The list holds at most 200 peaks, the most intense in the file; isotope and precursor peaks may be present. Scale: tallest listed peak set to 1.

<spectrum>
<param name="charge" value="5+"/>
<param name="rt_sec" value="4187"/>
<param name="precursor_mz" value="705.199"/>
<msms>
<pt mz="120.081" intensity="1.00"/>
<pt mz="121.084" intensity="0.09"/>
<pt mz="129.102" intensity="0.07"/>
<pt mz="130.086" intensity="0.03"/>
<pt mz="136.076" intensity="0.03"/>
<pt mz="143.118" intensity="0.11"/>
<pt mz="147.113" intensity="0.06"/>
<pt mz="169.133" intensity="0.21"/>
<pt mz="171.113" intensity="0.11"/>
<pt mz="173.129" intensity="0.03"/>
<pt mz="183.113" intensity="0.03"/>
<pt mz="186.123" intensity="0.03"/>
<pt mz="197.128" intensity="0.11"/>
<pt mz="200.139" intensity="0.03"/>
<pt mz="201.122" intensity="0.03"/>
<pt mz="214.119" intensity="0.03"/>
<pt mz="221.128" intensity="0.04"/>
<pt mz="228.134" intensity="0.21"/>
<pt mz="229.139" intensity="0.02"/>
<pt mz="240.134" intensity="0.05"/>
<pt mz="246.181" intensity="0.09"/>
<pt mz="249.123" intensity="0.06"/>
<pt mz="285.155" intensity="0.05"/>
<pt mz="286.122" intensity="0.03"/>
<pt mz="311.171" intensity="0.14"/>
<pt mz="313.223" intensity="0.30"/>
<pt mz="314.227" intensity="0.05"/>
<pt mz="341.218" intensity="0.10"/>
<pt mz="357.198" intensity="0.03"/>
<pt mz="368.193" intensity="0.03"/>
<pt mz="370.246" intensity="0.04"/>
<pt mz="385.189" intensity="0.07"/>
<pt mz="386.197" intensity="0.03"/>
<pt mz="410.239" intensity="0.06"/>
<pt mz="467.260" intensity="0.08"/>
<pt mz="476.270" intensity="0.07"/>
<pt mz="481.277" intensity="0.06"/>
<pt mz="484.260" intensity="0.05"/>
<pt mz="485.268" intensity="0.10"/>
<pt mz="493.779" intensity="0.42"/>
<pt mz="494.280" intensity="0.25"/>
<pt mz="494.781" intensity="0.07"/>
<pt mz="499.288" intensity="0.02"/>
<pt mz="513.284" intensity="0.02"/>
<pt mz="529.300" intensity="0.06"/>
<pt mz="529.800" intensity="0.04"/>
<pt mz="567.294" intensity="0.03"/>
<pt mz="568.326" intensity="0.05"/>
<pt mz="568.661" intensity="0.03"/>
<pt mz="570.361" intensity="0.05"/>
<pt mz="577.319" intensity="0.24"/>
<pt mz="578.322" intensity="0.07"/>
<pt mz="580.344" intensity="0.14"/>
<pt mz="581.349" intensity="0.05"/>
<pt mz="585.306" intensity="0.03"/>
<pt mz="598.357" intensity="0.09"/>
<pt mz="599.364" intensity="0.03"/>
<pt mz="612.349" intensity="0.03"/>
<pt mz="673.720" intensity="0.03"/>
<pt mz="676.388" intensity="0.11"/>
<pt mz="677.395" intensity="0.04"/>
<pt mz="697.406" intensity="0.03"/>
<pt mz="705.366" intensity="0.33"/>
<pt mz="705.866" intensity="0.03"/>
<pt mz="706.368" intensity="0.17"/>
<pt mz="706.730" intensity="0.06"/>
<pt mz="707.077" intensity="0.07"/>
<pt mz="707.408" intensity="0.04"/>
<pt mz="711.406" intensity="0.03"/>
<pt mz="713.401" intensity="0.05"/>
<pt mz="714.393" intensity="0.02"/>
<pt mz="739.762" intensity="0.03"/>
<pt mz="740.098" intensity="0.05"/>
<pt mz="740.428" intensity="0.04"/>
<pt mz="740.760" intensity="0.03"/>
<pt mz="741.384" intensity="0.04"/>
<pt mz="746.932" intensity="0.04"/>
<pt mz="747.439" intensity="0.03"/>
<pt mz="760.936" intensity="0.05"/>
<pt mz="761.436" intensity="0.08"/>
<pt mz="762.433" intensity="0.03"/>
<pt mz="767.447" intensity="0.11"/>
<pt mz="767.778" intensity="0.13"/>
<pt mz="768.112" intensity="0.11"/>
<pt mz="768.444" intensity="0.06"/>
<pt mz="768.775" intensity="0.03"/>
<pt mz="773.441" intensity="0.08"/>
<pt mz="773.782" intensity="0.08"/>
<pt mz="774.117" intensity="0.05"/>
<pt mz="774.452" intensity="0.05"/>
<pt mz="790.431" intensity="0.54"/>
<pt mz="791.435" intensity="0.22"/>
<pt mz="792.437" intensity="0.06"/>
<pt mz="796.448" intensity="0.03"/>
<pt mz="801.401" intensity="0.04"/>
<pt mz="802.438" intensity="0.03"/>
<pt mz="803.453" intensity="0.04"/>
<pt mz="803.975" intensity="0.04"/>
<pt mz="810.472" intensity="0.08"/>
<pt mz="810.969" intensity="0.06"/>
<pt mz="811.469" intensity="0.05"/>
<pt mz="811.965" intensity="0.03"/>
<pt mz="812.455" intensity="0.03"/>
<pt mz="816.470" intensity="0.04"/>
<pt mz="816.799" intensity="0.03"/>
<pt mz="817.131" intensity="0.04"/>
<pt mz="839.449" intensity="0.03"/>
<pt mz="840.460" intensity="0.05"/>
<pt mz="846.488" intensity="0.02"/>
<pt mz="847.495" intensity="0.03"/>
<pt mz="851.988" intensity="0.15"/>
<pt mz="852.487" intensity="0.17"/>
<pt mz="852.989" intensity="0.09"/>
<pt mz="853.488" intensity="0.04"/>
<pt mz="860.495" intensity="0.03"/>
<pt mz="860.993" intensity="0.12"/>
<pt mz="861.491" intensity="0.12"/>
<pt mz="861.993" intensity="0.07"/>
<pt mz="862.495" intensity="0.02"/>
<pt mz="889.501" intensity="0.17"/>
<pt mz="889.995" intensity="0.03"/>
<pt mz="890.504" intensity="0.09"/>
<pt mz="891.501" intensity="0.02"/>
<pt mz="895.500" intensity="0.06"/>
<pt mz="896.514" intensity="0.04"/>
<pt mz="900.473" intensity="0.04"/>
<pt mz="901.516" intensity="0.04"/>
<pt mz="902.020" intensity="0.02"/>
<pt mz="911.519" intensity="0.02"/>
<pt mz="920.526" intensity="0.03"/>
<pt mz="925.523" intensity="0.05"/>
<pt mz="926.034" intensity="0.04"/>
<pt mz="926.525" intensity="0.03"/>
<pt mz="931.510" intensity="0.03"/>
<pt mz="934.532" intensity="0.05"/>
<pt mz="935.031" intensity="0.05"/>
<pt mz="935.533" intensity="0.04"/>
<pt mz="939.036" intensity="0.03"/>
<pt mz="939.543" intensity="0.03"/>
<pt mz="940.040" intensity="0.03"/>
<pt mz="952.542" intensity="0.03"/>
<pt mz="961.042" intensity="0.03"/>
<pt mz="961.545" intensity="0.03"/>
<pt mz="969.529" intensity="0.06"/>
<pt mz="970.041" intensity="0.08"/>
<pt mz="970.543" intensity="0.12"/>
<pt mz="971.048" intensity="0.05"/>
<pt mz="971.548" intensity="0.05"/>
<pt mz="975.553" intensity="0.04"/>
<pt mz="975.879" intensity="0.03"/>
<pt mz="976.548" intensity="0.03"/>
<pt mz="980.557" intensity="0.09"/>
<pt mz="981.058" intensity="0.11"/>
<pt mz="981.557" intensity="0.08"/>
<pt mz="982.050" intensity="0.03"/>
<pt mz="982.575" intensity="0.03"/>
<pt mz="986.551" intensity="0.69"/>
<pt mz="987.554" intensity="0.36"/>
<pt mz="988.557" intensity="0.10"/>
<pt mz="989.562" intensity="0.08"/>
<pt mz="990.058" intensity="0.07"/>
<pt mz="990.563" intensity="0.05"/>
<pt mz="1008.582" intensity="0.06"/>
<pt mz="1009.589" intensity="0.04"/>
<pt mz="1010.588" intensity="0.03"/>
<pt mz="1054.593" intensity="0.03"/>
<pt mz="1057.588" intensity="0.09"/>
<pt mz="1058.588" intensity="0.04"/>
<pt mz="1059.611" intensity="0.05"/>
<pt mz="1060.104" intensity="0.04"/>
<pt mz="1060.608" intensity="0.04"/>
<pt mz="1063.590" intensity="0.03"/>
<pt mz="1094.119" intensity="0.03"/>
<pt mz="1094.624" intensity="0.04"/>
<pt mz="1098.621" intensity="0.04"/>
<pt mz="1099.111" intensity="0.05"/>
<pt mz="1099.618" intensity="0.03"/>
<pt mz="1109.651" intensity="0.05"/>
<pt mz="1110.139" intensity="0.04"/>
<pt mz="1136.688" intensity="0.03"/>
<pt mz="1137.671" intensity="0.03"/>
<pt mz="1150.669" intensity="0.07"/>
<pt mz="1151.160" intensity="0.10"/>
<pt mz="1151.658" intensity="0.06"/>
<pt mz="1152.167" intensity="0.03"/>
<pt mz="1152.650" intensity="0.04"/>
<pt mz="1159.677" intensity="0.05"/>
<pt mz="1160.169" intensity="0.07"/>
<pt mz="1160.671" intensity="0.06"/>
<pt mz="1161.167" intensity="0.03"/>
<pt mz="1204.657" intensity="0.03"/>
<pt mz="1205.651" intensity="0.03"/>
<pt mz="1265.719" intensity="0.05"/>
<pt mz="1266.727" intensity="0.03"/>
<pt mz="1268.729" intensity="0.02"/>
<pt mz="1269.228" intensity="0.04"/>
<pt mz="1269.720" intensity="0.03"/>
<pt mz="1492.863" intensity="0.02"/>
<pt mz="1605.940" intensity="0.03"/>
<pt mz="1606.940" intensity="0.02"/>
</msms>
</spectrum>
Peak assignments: F immonium 120.08; F immonium isotope 121.08; y1-H2O+ 129.10; y1-NH3+ 130.09; a2+ 143.12; y1+ 147.11; int VP-CO 169.13; b2+ 171.11; int TV-CO 173.13; int TV-H2O 183.11; int VN-CO 186.12; int VP 197.13; a3+ 200.14; int TV 201.12; int VN 214.12; int TF-CO 221.13; b3+ 228.13; b3+ isotope 229.14; y2+ 246.18; int TF 249.12; int GGIG 285.16; int PGM 286.12; int PVN 311.17; a4+ 313.22; a4+ isotope 314.23; b4+ 341.22; int PGMV 385.19; int PVNV 410.24; y4+ 476.27; b6-H2O+ 481.28; int PGMVV 484.26; y9-NH3++ 485.27; y9++ 493.78; y9++ isotope 494.28; y9++ 2nd isotope 494.78; b6+ 499.29; y10++ 529.30; y10++ isotope 529.80; a7+ 570.36; y5+ 577.32; y5+ isotope 578.32; b7-H2O+ 580.34; b7-H2O+ isotope 581.35; int PGMVVT 585.31; b7+ 598.36; b7+ isotope 599.36; b21+++ 673.72; y6+ 676.39; y6+ isotope 677.40; b23+++ 739.76; b23+++ isotope 740.10; b23+++ 2nd isotope 740.43; b23+++ 3rd isotope 740.76; b16++ 746.93; b16++ isotope 747.44; b24+++ 773.44; b24+++ isotope 773.78; b24+++ 2nd isotope 774.12; b24+++ 3rd isotope 774.45; y7+ 790.43; y7+ isotope 791.44; y7+ 2nd isotope 792.44; y8+ 889.50; y8+ isotope 890.50; y8+ 2nd isotope 891.50; b28+++ 911.52; y9-NH3+ 969.53; y28+++ 975.55; y9+ 986.55; y9+ isotope 987.55; y9+ 2nd isotope 988.56; y9+ 3rd isotope 989.56; y29+++ 1008.58; y10+ 1057.59; y10+ isotope 1058.59; b22++ 1059.61; b22++ isotope 1060.10; b22++ 2nd isotope 1060.61; b24-H2O++ 1150.67; b24-NH3++ 1151.16; b24-NH3++ isotope 1151.66; b24-NH3++ 2nd isotope 1152.17; b24++ 1159.68; b24++ isotope 1160.17; b24++ 2nd isotope 1160.67; b24++ 3rd isotope 1161.17; y11+ 1204.66; y11+ isotope 1205.65; b26++ 1268.73; b26++ isotope 1269.23; b26++ 2nd isotope 1269.72; b16+ 1492.86; b17+ 1605.94; b17+ isotope 1606.94
Best candidate: IGGIGTVPVGRVETGVLKPGMVVTFAPVNVTTEVK
Est. probability: 0.99
Next best: none found
Modified residues: none; Elemental formula: C159H269N41O46S; Cleavages seen: 20 of 34; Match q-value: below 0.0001; Precursor neutral mass: 3520.959 Da

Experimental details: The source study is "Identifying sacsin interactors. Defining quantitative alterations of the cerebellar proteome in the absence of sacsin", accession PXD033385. Species in the dataset: Homo sapiens and Mus musculus. Sample details: strain: C57BL/6; material: cerebellum; genotype: Sacs knockout; extract: whole tissue lysate (8 M urea); method: Orbitrap Exploris 480. The sample was digested using trypsin. For these spectra the fragmentation method was HCD.